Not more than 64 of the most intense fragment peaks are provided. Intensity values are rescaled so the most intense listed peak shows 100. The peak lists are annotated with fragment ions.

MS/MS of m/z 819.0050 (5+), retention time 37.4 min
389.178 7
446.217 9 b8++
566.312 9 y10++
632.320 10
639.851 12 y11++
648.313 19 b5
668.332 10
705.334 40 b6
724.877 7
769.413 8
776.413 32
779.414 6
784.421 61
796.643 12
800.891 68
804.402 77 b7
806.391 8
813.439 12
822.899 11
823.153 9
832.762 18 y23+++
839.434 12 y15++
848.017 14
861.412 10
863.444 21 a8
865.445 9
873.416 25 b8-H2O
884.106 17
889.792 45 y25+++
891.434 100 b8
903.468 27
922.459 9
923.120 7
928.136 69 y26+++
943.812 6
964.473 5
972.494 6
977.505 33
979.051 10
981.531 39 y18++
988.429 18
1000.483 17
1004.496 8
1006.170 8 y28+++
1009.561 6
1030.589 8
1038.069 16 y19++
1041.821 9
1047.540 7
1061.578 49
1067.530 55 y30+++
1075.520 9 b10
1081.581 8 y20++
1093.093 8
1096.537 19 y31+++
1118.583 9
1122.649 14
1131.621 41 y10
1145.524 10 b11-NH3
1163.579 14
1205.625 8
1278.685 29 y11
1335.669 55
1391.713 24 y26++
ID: TRDFQGVSPSSFDGNGNYSIGVKDQGVFPEIRFDAVGK
Confidence: good
Mods: none | Mass error: +1.6 ppm | Intensity explained: 53% | Taxon: Arabidopsis thaliana | Observed mass: 4089.989 Da | Residues whose order the peaks leave open: T1-Q5, P9-S10, S11-F12, G14-N15, G16-Y18, G21-K23, D24-V27, P29-K38

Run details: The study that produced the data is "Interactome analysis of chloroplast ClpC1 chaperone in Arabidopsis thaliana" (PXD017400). Taxonomy: Arabidopsis thaliana. Sample details: material: rosette leaf, StrepTactin affinity eluate. Protease used: trypsin. Spectrometer: Q Exactive.